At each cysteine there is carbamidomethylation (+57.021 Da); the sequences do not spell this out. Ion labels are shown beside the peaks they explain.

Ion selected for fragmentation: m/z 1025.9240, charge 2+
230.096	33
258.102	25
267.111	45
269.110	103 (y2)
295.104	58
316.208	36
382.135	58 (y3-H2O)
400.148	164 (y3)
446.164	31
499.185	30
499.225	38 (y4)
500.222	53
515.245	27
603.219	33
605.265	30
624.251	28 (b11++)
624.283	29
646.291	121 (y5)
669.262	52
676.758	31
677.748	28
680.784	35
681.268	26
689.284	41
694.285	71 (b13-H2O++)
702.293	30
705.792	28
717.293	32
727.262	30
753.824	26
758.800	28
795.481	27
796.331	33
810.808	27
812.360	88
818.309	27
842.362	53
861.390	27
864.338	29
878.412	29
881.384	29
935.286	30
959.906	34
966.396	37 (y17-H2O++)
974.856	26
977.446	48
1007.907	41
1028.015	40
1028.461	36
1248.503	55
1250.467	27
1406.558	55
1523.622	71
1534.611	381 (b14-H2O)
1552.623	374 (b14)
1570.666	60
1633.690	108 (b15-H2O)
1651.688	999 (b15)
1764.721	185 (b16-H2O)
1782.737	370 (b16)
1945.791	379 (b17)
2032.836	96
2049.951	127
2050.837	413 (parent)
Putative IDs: {"TVLMNHCSGSCGTFVMYS": 0.80}
Precursor neutral mass: 2049.833 Da

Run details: Proteins were subjected to digestion with trypsin.